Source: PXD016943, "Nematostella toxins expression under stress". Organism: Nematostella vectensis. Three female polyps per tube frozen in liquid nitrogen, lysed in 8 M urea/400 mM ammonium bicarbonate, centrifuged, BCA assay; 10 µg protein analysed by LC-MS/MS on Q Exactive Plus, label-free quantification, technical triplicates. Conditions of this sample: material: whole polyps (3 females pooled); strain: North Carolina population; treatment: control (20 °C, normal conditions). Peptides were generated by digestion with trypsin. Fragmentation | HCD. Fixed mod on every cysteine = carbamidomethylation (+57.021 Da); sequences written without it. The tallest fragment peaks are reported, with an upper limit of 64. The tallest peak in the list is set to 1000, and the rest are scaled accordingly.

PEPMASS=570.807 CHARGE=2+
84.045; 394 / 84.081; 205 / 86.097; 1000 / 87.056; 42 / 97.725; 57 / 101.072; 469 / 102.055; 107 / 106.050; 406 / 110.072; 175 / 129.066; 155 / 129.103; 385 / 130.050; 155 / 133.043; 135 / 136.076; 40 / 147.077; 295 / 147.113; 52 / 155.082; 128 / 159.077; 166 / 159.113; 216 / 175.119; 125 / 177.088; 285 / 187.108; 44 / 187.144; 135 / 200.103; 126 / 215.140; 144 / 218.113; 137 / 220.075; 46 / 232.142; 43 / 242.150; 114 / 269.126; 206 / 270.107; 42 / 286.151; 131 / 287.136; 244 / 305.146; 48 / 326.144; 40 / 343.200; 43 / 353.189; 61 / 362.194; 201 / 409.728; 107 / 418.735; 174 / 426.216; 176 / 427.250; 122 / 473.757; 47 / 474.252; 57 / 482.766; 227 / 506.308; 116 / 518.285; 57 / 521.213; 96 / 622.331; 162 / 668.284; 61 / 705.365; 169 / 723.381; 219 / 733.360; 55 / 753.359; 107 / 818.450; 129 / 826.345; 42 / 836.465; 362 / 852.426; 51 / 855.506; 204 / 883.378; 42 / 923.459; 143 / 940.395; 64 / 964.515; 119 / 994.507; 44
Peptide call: KDHGAITIQAS (confidence 99%)
Molecular formula: C48H81N15O17; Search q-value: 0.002; From protein: Profilin (NEMVEDRAFT_v1g246711, A7SQ65); Position in protein: 96-106; Species: Nematostella vectensis; Specificity: one end was not made by the enzyme; Residues whose order the peaks leave open: K1-I6
Peak annotations: 86.097 [Imm-L/I] | 101.072 [Imm-Q] | 106.050 [y1] | 84.045 [Imm-Q-NH3] | 836.465 [b8] | 177.088 [y2] | 287.136 [y3-H2O] | 482.766 [b9++] | 723.381 [b7] | 84.081 [Imm-K-NH3] | 362.194 [b7++] | 110.072 [Imm-H] | 418.735 [b8++] | 705.365 [b7-H2O] | 159.077 [y2-H2O] | 622.331 [b6] | 129.066 [GA internal] | 215.140 [IT internal] | 187.144 [IT-CO internal] | 818.450 [b8-H2O] | 200.103 [QA internal] | 964.515 [b9] | 242.150 [IQ internal] | 409.728 [b8-H2O++] | 474.252 [b9-NH3++] | 518.285 [b10++] | 305.146 [y3] | 473.757 [b9-H2O++] | 994.507 [y10-H2O] | 343.200 [TIQ internal]